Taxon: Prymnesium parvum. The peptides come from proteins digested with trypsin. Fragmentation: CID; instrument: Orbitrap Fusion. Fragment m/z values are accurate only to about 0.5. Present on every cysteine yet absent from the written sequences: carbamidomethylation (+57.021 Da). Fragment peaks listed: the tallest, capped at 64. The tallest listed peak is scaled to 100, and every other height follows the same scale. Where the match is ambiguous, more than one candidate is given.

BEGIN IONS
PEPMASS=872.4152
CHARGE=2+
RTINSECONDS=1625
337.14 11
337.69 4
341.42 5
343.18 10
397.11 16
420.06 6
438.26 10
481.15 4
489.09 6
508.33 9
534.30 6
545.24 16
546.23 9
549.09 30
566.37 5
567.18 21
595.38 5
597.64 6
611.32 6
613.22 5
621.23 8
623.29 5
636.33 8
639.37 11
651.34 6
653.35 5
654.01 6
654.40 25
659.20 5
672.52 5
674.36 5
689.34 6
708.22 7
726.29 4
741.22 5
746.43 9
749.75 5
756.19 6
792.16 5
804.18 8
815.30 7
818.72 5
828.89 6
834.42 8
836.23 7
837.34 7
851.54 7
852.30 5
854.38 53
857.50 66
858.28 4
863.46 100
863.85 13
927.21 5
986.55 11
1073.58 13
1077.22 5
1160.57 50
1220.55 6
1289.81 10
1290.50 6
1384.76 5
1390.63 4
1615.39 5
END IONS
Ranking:
* QPQTESSEPTSTQPVK | high
Formula: C72H118N20O30
Theoretical neutral mass: 1742.8323 Da
Precursor error: -9.4 ppm
Bond coverage: 7 of 15
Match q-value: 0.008
Organism: Prymnesium parvum
Interpreted peaks:
| m/z | ion |
|---|---|
| 337.14 | b3-NH3 |
| 343.18 | y3 |
| 438.26 | b4-NH3 |
| 566.37 | b5-H2O |
| 567.18 | b5-NH3 |
| 636.33 | y12-H2O^2 |
| 653.35 | b6-H2O |
| 654.40 | b6-NH3 |
| 741.22 | b7-NH3 |
| 857.50 | y8 |
| 863.46 | p-H2O^2 |
| 986.55 | y9 |
| 1073.58 | y10 |
| 1160.57 | y11 |
| 1289.81 | y12 |
| 1384.76 | b13-NH3 |
| 1390.63 | y13 |